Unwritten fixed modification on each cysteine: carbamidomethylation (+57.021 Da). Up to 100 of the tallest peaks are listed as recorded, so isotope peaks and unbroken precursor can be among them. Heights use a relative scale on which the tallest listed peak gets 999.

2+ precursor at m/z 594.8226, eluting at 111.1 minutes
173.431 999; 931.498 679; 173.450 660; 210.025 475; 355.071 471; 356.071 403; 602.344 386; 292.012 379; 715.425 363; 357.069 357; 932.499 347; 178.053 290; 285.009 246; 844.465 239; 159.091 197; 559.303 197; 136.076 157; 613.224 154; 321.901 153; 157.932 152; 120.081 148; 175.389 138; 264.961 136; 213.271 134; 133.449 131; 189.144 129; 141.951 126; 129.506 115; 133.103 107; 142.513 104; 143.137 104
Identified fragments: 602.344 (y(4)), 715.425 (y(5)), 844.465 (y(6)), 931.498 (y(7)), 559.303 (y(9)^2+), 159.091 (immonium W), 932.499 (y(7) isotope)
Candidate peptides:
* ASVSELWQLR	99%
PTMs: none | Precursor mass error: +0.7 ppm | Share of listed intensity explained: 28% | Bond coverage: 5 of 9

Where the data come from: The sample derives from Mus musculus. Experimental condition: material: testis lysate; treatment: SLX/SLXL1 antibody immunoprecipitation. The digesting enzyme was trypsin. Fragmentation technique: HCD.